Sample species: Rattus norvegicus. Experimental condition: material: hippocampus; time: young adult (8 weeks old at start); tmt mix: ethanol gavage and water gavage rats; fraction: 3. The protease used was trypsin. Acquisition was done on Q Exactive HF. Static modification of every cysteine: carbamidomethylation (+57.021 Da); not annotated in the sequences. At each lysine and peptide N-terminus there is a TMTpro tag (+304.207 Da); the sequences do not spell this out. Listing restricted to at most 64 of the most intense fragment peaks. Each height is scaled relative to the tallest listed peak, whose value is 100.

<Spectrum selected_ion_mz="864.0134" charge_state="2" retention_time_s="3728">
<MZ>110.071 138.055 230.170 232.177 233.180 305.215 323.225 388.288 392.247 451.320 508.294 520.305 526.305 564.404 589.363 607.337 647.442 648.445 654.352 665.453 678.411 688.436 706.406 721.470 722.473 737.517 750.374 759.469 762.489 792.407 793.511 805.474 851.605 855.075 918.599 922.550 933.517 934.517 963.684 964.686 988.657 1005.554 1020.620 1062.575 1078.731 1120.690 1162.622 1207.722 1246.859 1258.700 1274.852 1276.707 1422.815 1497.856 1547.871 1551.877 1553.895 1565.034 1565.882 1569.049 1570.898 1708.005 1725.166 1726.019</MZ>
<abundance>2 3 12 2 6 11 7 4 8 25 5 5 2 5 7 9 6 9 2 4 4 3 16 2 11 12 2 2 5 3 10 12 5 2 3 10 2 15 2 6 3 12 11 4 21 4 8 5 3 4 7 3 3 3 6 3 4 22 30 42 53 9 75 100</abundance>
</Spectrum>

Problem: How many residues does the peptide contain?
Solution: It contains 11 residues.

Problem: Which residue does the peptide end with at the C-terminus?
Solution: The residue is lysine (K).

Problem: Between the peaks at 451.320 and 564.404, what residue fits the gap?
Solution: gap=113.084; residue=leucine or isoleucine (L/I); residue mass=113.084

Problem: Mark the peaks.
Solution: y(1) +K 451.32 | y(2) +L 564.40 | y(3) +T 665.45 | y(4) +G 722.47 | y(5) +A 793.51 | y(6) +E 922.55 | y(8) +VV 1120.69 | y(9) +S 1207.72 | b(1) +S 392.25 | b(2) +Q 520.31 | b(3) +S 607.34 | b(4) +V 706.41 | b(5) +V 805.47 | b(6) +E 934.52 | b(7) +A 1005.55 | b(8) +G 1062.58 | b(10) +TL 1276.71 | y(3)-H2O 647.44 | b(10)-H2O 1258.70 | a(4) 678.41 | intact tag 305.22

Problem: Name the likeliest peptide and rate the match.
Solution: SQSVVEAGTLK (prob. 0.99)